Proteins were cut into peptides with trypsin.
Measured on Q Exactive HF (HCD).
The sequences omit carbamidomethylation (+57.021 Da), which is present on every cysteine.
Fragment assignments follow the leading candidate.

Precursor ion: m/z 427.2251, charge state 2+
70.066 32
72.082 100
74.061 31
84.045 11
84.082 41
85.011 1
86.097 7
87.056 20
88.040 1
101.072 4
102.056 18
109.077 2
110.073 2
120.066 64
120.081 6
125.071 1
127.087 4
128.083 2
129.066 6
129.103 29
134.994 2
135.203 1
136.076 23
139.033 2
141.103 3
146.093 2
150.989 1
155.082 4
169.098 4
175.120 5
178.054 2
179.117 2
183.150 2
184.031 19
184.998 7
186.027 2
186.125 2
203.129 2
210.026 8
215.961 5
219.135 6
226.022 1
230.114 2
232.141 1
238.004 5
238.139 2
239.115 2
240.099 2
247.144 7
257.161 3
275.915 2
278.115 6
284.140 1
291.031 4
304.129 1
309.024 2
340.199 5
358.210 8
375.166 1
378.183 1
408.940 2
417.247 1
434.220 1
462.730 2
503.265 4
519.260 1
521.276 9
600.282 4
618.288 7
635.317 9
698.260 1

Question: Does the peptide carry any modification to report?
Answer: No.

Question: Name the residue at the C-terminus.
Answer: T (threonine).

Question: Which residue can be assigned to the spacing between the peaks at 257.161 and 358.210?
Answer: A difference of 101.049 is observed; it matches threonine (T), residue mass 101.048.

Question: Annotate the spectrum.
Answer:
120.07 → y1 +T
219.14 → y2 +V
257.16 → b3 +KAG
358.21 → b4 +T
521.28 → b5 +Y
635.32 → b6 +N
102.06 → y1-H2O
340.20 → b4-H2O
503.27 → b5-H2O
618.29 → b6-NH3
101.07 → AG-CO internal
129.07 → AG internal
230.11 → AGT internal
278.12 → YN internal
72.08 → immonium V
74.06 → immonium T
84.08 → immonium K-NH3
87.06 → immonium N
136.08 → immonium Y

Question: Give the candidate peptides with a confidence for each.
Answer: KAGTYNVT
Probability correct: 0.95

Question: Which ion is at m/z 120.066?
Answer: m/z 120.066 is labelled y1, which refers to the last residue (T), charge 1+.